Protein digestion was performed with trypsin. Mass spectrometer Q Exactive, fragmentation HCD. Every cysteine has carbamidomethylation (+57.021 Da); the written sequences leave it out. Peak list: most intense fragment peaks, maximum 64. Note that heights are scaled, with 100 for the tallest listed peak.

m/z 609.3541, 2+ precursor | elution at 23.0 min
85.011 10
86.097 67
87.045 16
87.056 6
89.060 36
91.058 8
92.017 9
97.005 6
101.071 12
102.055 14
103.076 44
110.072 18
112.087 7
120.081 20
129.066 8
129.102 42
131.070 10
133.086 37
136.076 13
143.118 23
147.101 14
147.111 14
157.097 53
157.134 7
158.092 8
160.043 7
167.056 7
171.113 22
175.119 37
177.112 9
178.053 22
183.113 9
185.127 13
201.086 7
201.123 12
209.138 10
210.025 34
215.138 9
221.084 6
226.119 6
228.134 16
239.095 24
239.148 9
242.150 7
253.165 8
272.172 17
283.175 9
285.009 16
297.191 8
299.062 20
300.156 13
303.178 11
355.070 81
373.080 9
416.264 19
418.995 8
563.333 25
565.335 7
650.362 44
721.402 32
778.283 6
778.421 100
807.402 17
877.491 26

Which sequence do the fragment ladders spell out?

The precursor's neutral mass is 1216.694 Da, given m/z 609.3541 and charge 2+.

y ladder (C-terminus first), start = water + proton (19.018):
y1 175.119: +156.101 = R
y2 303.178: +128.059 = Q
y3 416.264: +113.086 = L/I
y4 563.333: +147.069 = F
y5 650.362: +87.029 = S
y6 721.402: +71.040 = A
y7 778.421: +57.019 = G
y8 877.491: +99.070 = V
Last y -> MH+ (whole peptide): 340.21 = residues left unassigned

Reading, N- to C-terminus: (340.21 Da)VGASFLQR (unresolved stretches are given as masses). L stands for leucine or isoleucine, which have the same mass.

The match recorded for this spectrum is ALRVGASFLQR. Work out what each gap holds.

ALR accounts for the 340.21 gap (calc. 340.222).
Calculated mass 1216.704 Da; observed 1216.694 Da.

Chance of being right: 90%
Peak annotations:
175.119: y1
303.178: y2
416.264: y3
563.333: y4
650.362: y5
721.402: y6
778.421: y7
877.491: y8
185.127: b2
158.092: y1-NH3
565.335: y10-NH3(2+)
157.134: a2
228.134: internal-VGA
86.097: imm L/I
101.071: imm Q
112.087: imm R-NH3
120.081: imm F